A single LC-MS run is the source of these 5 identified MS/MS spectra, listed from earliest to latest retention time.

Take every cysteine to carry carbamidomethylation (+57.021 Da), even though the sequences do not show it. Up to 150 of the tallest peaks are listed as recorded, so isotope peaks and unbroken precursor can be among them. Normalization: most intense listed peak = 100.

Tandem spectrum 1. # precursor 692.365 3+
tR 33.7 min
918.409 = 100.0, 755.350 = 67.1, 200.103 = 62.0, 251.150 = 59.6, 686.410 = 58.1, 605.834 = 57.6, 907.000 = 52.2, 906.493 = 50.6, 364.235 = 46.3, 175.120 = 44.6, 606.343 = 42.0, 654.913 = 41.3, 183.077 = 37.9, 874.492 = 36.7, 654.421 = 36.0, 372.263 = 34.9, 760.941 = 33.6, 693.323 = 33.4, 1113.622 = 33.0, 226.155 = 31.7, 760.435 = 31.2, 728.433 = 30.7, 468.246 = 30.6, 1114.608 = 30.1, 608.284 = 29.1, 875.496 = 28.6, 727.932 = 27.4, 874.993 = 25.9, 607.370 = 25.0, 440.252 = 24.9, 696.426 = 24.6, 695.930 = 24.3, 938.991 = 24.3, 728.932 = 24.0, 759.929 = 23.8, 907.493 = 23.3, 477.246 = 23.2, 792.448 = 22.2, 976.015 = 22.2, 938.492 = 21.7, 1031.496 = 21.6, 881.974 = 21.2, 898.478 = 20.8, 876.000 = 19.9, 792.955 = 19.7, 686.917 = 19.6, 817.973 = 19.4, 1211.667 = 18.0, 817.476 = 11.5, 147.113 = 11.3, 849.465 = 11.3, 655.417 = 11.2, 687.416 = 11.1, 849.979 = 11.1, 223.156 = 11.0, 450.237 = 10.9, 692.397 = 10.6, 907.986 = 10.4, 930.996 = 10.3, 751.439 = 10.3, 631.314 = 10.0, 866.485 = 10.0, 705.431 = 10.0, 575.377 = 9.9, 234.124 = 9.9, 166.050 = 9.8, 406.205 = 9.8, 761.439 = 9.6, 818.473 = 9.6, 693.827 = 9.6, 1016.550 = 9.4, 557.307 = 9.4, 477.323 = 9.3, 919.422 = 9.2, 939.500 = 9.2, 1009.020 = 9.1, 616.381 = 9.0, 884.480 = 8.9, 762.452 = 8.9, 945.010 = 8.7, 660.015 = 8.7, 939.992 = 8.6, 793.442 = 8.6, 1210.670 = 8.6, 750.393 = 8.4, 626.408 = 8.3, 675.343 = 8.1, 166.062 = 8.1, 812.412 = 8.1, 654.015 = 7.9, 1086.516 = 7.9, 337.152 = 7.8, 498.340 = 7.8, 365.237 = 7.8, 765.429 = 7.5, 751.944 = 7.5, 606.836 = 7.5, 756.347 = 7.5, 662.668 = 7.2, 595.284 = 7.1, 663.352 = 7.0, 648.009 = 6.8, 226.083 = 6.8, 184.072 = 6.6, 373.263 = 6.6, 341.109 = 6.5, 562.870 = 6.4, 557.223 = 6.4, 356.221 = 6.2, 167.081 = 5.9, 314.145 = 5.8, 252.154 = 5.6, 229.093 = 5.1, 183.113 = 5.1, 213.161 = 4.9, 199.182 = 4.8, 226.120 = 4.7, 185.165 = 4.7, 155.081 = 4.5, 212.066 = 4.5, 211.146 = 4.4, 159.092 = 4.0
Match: AQNNEM(+15.99)GTSVLIM(+15.99)RPILR
Match confidence: fairly confident, 90%
Share of listed intensity explained: 28%; Organism: Mus musculus
Annotation: 175.120: y(1), 183.077: b(2)-NH3, 200.103: b(2), 314.145: b(3), 498.340: y(4), 575.377: y(10)-CH4SO++, 607.370: y(10)++, 686.410: y(12)++, 686.917: y(12)++ 13C, 687.416: y(12)++ 13C2, 727.932: y(13)-CH4SO++, 728.433: y(13)-CH4SO++ 13C, 728.932: y(13)-CH4SO++ 13C2, 759.929: y(13)++, 760.435: y(13)++ 13C, 760.941: y(13)++ 13C2, 761.439: y(13)++ 13C3, 906.493: y(16)-CH4SO++, 907.000: y(16)-CH4SO++ 13C, 938.492: y(16)++, 938.991: y(16)++ 13C, 939.500: y(16)++ 13C2

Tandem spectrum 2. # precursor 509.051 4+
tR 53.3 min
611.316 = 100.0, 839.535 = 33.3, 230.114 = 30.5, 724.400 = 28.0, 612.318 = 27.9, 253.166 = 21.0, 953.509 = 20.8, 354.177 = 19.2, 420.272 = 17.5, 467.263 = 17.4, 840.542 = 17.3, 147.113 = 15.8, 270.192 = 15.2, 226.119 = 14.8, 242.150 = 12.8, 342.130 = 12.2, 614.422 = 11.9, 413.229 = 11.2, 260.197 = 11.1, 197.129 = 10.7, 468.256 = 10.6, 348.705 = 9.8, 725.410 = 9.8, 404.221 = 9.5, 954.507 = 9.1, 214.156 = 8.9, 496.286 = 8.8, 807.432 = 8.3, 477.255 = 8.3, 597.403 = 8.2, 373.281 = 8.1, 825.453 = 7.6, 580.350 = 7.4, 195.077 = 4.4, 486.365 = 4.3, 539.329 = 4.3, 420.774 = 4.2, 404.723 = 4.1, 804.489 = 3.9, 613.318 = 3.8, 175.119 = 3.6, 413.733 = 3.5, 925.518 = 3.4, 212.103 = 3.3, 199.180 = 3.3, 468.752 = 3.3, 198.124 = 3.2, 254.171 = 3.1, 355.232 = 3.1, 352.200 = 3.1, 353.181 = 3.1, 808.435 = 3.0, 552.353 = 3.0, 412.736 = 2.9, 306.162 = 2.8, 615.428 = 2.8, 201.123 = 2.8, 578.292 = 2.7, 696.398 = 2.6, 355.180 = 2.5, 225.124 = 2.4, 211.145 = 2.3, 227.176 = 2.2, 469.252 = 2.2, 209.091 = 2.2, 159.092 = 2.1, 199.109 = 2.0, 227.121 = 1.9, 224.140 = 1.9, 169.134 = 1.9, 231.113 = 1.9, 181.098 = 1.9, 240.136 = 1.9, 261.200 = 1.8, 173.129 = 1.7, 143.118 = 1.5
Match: LRPEDITQIQPQQLLLK
Match confidence: confident, 99%
Share of listed intensity explained: 88%; Organism: Mus musculus
Annotation: 147.113: y(1), 175.119: b(3)-H2O++, 198.124: int(QP-CO), 199.180: int(LL-CO), 212.103: int(TQ-H2O), 214.156: int(QI-CO), 226.119: int(QP), 227.121: int(QP) 13C, 227.176: int(LL), 230.114: int(TQ), 240.136: b(4)-NH3++, 242.150: int(QI), 253.166: b(2)-NH3, 254.171: b(2)-NH3 13C, 260.197: y(2), 261.200: y(2) 13C, 270.192: b(2), 306.162: b(5)++, 342.130: int(PED), 354.177: int(QPQ), 355.180: int(QPQ) 13C, 355.232: int(QLL), 373.281: y(3), 404.221: b(7)-H2O++, 404.723: b(7)-H2O++ 13C, 413.229: b(7)++, 413.733: b(7)++ 13C, 420.272: y(7)++, 420.774: y(7)++ 13C, 467.263: int(QIQP), 468.256: b(8)-H2O++, 477.255: b(8)++, 486.365: y(4), 496.286: b(4), 580.350: int(PQQLL), 597.403: y(5)-NH3, 611.316: b(5), 612.318: b(5) 13C, 613.318: b(5) 13C2, 614.422: y(5), 615.428: y(5) 13C, 724.400: b(6), 725.410: b(6) 13C, 807.432: b(7)-H2O, 808.435: b(7)-H2O 13C, 825.453: b(7), 839.535: y(7), 840.542: y(7) 13C, 925.518: a(8), 953.509: b(8), 954.507: b(8) 13C

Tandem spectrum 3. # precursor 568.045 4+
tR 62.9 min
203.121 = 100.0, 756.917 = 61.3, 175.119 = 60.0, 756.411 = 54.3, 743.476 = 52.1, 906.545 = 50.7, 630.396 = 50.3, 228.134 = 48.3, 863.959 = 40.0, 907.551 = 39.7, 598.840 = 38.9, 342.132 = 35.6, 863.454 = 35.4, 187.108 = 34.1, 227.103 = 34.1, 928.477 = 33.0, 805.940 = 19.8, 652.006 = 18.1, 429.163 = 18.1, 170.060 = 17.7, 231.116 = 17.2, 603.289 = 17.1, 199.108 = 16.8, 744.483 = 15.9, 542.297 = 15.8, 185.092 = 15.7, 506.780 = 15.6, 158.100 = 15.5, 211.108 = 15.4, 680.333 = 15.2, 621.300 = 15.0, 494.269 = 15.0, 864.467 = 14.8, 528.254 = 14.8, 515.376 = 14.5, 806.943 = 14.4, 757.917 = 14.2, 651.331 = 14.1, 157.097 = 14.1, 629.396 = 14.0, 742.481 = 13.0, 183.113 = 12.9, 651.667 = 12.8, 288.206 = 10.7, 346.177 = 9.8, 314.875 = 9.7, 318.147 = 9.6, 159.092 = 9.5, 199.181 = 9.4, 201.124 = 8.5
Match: MVSPEDVSEVLAHIGTCLRR
Match confidence: fairly confident, 90%
Share of listed intensity explained: 46%; Organism: Mus musculus
Annotation: 175.119: y(1), 203.121: a(2), 231.116: b(2), 318.147: b(3), 342.132: int(PED), 429.163: int(SPED), 506.780: y(8)++, 542.297: y(9)++, 598.840: y(10)++, 651.331: y(17)+++, 651.667: y(17)+++ 13C, 652.006: y(17)+++ 13C2, 756.411: y(13)++, 756.917: y(13)++ 13C, 805.940: y(14)++, 863.454: y(15)++, 863.959: y(15)++ 13C, 864.467: y(15)++ 13C2

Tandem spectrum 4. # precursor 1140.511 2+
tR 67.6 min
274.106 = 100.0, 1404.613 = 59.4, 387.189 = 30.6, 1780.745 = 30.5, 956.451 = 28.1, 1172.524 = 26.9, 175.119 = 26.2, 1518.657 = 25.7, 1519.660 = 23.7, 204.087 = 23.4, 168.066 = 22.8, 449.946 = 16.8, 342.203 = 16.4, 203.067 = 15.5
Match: SDAILDFNTMSEIMESGYTR
Match confidence: fairly confident, 90%
Share of listed intensity explained: 86%; Organism: Mus musculus
Annotation: 175.119: y(1), 203.067: b(2), 274.106: b(3), 342.203: int(ILD), 387.189: b(4), 956.451: y(8), 1172.524: y(10), 1404.613: y(12), 1518.657: y(13), 1519.660: y(13) 13C, 1780.745: y(15)

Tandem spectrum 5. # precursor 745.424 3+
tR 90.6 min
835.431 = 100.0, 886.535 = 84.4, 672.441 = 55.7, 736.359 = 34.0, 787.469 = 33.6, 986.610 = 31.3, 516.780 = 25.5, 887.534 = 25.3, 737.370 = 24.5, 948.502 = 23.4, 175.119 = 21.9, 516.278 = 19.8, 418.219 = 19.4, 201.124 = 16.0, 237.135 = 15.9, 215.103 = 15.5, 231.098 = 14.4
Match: VHAELADVLTEAVVDSILAIR
Match confidence: fairly confident, 90%
Share of listed intensity explained: 86%; Organism: Mus musculus
Annotation: 175.119: y(1), 201.124: int(SI), 215.103: int(DV), 231.098: int(TE), 237.135: b(2), 418.219: b(8)++, 516.278: b(10)-H2O++, 516.780: b(10)-H2O++ 13C, 672.441: y(6), 736.359: b(7), 787.469: y(7), 835.431: b(8), 886.535: y(8), 887.534: y(8) 13C

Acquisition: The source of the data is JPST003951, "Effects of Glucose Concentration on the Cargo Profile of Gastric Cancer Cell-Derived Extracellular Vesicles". This sample is of Mus musculus origin. The sample: strain: GAN-KP gastric cancer cells; material: extracellular vesicles from conditioned medium. The proteins were cleaved with trypsin. MS/MS acquired on Q Exactive.